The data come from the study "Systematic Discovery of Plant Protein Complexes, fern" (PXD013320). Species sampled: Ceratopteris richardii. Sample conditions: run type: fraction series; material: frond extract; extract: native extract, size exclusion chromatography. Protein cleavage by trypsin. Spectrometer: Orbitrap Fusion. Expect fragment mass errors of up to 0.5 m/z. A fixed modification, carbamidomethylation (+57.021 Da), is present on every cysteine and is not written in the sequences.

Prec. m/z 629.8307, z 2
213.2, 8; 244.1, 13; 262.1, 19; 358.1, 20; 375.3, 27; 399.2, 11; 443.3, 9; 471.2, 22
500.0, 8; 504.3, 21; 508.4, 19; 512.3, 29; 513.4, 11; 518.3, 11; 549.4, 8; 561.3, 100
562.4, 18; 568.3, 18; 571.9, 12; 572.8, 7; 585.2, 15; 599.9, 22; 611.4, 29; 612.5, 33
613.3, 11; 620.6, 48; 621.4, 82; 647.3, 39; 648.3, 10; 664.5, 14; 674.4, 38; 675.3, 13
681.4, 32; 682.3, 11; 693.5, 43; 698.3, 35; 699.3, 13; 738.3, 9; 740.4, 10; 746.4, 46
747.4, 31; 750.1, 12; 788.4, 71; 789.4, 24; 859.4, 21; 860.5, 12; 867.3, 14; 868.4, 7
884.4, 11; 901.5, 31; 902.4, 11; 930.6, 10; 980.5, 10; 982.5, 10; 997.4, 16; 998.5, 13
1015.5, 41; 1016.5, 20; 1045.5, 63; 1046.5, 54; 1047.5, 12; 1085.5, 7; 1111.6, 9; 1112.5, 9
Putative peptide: GWNLNLGEISR
Certainty: near certain
Elemental formula: C55H87N17O17
Theoretical neutral mass: 1257.6466 Da
Bond coverage: 8 of 10
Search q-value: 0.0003
Observed mass: 1257.647 Da
Order not fixed by the main ion series: G1-W2, S10-R11
Peak assignments: 262.1 [y2], 375.3 [y3], 504.3 [y4], 561.3 [y5], 674.4 [y6], 788.4 [y7], 901.5 [y8], 1015.5 [y9], 508.4 [y9++], 244.1 [b2], 358.1 [b3], 471.2 [b4], 585.2 [b5], 698.3 [b6], 884.4 [b8], 997.4 [b9], 568.3 [b5-NH3], 681.4 [b6-NH3], 738.3 [b7-NH3], 867.3 [b8-NH3], 980.5 [b9-NH3], 443.3 [a4], 620.6 [p-H2O++], 562.4 [y5 isotope], 675.3 [y6 isotope], 682.3 [b6-NH3 isotope], 699.3 [b6 isotope], 789.4 [y7 isotope], 868.4 [b8-NH3 isotope], 902.4 [y8 isotope], 1016.5 [y9 isotope]